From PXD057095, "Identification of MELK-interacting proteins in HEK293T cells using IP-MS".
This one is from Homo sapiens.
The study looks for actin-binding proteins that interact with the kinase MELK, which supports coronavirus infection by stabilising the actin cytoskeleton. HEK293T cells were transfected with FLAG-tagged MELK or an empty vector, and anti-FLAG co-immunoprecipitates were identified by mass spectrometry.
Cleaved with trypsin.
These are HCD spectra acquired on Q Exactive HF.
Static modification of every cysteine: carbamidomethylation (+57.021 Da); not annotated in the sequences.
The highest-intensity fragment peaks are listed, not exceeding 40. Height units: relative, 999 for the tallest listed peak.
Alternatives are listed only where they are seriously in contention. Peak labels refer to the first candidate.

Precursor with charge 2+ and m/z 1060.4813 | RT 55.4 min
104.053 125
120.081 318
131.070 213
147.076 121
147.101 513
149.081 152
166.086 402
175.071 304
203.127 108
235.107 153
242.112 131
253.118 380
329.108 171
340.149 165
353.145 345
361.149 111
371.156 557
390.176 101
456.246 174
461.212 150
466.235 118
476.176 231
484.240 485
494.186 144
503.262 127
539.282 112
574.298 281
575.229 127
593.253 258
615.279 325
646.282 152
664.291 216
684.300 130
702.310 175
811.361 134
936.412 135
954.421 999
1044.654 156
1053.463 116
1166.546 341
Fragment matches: 104.053: Imm-M; 120.081: Imm-F; 166.086: y1+; 175.071: a2+; 235.107: y2-H2O+; 242.112: int PGS; 253.118: y2+; 329.108: b4-H2O+; 340.149: y3+; 371.156: int PGSE; 390.176: int FQN; 461.212: int AFQN; 476.176: b5-H2O+; 484.240: int PGSEL; 494.186: b5+; 503.262: int FQNI; 593.253: b6+; 615.279: int PGSELM; 646.282: b7-H2O+; 664.291: b7+; 811.361: b8+; 936.412: y9-H2O+; 954.421: y9+; 1053.463: b10+; 1166.546: b11+
Peptide candidates:
- DSGSFVAFQNIPGSELMSSF [90%]
Elemental formula: C94H138N22O32S
Mass error: -4.1 ppm
Explained intensity: 70%
Backbone bonds with an ion: 9 of 19
From protein: Lamina-associated polypeptide 2, isoform alpha (TMPO, P42166)
Location: 441-460
Observed mass: 2118.948 Da
Order taken from the database: D1-F5, Q9-N10, P12-M17